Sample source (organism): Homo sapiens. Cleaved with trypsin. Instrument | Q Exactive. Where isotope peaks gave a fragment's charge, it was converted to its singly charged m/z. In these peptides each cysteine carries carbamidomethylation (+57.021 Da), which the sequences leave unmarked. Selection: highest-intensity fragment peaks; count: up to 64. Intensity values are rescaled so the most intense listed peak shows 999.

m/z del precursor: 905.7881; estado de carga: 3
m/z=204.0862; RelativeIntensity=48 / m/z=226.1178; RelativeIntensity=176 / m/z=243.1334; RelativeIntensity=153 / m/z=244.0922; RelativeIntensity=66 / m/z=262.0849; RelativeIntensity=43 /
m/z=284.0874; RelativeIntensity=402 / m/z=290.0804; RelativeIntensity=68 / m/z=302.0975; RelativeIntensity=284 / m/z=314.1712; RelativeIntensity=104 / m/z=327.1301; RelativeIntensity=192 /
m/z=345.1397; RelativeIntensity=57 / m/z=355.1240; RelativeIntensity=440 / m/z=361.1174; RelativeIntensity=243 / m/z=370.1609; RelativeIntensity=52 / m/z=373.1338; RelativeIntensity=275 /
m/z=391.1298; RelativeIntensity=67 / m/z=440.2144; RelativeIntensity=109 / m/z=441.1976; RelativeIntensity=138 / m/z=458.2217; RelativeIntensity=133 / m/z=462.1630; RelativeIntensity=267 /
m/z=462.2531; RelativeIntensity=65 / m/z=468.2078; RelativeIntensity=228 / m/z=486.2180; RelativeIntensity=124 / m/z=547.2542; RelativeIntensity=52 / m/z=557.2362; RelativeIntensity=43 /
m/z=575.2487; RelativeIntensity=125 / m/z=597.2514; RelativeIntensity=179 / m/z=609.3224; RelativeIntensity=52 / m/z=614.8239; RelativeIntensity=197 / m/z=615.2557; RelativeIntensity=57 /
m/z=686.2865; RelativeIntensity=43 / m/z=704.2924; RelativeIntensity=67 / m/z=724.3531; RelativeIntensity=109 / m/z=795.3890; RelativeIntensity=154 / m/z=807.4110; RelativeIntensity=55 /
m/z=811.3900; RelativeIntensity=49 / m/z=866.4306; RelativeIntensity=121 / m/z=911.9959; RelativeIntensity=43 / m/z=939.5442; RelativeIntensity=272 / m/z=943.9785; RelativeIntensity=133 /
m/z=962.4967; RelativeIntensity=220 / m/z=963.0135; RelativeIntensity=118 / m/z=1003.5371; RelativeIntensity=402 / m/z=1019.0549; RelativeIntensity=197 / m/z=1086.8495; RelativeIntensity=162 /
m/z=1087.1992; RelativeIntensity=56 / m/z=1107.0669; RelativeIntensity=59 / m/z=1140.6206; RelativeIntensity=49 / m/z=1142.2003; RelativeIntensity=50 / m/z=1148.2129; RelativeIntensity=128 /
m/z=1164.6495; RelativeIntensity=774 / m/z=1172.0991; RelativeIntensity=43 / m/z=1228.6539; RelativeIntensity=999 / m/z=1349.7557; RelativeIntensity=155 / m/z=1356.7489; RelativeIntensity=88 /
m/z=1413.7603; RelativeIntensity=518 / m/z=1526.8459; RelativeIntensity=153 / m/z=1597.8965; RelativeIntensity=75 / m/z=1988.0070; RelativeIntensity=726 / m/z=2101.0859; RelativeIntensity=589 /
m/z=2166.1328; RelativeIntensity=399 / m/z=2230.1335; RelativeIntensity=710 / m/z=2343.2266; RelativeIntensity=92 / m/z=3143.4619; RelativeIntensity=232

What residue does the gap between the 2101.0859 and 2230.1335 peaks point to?
Here the gap is 129.0476, a match for glutamate (E) with its residue mass of 129.0426.

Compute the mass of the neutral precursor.
2714.342 Da, which is the difference m/z − 1.00728 multiplied by 3.

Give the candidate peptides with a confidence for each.
EGDALELTCEAIGKPQPVM[Oxidation]VTWVR
Confidence: firm
Close rivals: nothing close

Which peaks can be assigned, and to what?
226.12 (internal PQ), 243.13 (internal LE), 244.09 (internal GDA), 262.08 (internal TC), 284.09 (b3-H2O), 290.08 (internal CE), 302.10 (b3), 314.17 (internal ALE), 345.14 (a4), 355.12 (b4-H2O), 361.12 (internal CEA), 373.13 (b4), 391.13 (internal TCE), 458.22 (a5), 462.16 (internal TCEA), 468.21 (b5-H2O), 486.22 (b5), 597.25 (b6-H2O), 614.82 (y10(2+)), 615.26 (b6), 807.41 (y6), 811.39 (b8-H2O), 939.54 (y8-CH4SO), 943.98 (y16(2+)), 1003.54 (y8), 1107.07 (y19-NH3(2+)), 1164.65 (y10-CH4SO), 1172.10 (y20(2+)), 1228.65 (y10), 1349.76 (y12-CH4SO), 1356.75 (y11), 1413.76 (y12), 1526.85 (y13), 1597.90 (y14), 1988.01 (y17), 2101.09 (y18), 2166.13 (y19-CH4SO), 2230.13 (y19), 2343.23 (y20)

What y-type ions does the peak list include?
y6, y8, y10, y11, y12, y13, y14, y16, y17, y18, y19 and y20.

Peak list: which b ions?
b3, b4, b5 and b6.

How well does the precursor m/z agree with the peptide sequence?
Calculated m/z: 905.7875; error: +0.6 ppm.

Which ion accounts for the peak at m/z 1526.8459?
m/z 1526.8459 corresponds to y13, i.e. the last 13 residues (IGKPQPVMVTWVR), charge 1+.